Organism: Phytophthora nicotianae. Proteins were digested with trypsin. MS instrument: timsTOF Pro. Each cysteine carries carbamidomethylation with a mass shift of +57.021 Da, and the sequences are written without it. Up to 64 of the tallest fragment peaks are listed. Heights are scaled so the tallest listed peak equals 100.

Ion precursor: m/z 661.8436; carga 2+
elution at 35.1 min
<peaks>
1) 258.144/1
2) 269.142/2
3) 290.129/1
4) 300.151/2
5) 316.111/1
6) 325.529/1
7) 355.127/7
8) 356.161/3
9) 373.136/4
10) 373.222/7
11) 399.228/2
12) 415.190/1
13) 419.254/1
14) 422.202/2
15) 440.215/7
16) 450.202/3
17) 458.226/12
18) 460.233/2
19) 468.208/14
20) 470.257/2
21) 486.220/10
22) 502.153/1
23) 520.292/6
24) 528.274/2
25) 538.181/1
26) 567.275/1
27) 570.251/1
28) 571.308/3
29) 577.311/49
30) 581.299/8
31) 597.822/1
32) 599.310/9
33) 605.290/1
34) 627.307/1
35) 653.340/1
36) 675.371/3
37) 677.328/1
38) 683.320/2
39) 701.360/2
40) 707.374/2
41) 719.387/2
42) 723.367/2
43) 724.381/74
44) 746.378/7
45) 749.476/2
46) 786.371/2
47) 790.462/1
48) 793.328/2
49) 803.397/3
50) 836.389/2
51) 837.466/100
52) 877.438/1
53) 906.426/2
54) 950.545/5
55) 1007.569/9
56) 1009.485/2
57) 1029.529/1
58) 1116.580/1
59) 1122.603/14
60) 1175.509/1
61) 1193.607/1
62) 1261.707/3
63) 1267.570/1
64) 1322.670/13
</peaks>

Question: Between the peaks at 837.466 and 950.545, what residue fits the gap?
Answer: The gap is 113.079, which matches leucine or isoleucine (L/I), residue mass 113.084.

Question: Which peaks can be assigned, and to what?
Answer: 837.47 y7, 724.38 y6, 577.31 y5, 468.21 b5-H2O, 1122.60 y10, 458.23 a5, 486.22 b5, 599.31 b6, 1007.57 y9, 581.30 b6-H2O, 746.38 b7, 373.22 y3, 355.13 b4-H2O, 520.29 y4, 950.55 y8, 373.14 b4, 571.31 a6, 803.40 b8, 399.23 internal DGIL, 653.34 p-NH3²⁺, 316.11 b3

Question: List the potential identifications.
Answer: EADGILFGFPTR (0.99)

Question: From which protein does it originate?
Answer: Eukaryotic translation initiation factor 2-alpha kinase 4 (AM588_10007960, A0A0W8DKG6), residues 69 to 80; it is shared, with other genes numbering 8.

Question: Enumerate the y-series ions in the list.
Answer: y3, y4, y5, y6, y7, y8, y9 and y10.

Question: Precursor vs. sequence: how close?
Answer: The error is +4.5 ppm, given a calculated m/z of 661.8406.

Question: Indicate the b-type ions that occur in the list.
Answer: b3, b4, b5, b6, b7 and b8.